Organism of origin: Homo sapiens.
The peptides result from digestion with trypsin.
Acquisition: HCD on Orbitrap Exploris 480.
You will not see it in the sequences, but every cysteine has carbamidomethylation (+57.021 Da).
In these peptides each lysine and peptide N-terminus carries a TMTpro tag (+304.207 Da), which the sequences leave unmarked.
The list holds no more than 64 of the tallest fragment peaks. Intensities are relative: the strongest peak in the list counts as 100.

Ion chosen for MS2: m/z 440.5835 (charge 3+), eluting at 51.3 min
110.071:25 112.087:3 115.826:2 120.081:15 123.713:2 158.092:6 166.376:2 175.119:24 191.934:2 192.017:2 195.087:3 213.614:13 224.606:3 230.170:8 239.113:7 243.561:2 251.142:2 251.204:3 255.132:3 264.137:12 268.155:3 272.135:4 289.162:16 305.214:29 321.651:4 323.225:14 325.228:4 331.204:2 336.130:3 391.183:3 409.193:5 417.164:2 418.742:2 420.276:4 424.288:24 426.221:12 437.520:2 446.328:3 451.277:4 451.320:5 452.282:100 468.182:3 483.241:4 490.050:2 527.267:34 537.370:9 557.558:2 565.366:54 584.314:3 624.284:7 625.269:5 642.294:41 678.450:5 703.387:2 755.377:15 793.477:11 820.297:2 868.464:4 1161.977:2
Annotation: b1 (452.28), b2 (565.37), y5 (642.29), y4 (527.27), intact tag (305.21), immonium H (110.07), a1 (424.29), y1 (175.12), y2 (289.16), immonium F (120.08), y6 (755.38), y3(2+) (213.61), y3 (426.22), y4(2+) (264.14), b4 (793.48), a2 (537.37), int. TH (239.11), y5-18 (624.28), y1-17 (158.09), y5-17 (625.27), y3-17 (409.19), b3 (678.45), y2-17 (272.14), y5(2+) (321.65), y7 (868.46), int. DTHN (468.18), immonium R-17 (112.09), y4-18(2+) (255.13)
Proposed sequence: FLIDTHNR [0.99]
Share of listed intensity explained: 83%; Backbone bonds with an ion: 7 of 7; Species: Homo sapiens; Observed mass: 1318.729 Da